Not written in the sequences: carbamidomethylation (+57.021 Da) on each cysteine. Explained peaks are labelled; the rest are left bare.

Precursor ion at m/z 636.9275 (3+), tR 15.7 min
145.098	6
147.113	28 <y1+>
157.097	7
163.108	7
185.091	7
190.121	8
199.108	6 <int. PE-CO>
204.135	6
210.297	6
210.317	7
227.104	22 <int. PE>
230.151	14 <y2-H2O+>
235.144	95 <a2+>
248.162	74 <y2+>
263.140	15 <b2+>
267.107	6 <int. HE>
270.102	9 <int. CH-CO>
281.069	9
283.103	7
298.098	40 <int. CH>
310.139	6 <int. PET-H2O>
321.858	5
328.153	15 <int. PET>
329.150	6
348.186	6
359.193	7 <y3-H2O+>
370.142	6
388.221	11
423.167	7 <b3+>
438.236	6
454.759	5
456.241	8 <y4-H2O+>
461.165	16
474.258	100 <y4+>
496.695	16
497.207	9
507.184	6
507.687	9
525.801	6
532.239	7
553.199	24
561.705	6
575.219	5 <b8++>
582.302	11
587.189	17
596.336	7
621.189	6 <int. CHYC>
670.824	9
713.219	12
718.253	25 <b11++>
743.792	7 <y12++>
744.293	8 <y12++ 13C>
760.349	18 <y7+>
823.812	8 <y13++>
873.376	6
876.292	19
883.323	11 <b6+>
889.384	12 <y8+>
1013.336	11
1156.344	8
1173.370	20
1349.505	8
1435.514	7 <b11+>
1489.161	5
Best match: YVCHYCHEGNDPETK, secure, 99%
Modified residues: only the fixed ones; Elemental formula: C80H113N23O28S2; Theoretical neutral mass: 1907.7567 Da; Precursor error: +2.1 ppm; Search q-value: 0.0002; Precursor neutral mass: 1907.761 Da

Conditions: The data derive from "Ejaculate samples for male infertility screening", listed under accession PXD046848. The sample derives from Homo sapiens. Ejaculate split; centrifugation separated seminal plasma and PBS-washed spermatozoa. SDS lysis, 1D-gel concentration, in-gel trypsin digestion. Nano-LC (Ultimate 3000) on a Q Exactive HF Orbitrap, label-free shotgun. Enzymatic digestion was performed using trypsin. Acquisition instrument: Q Exactive HF.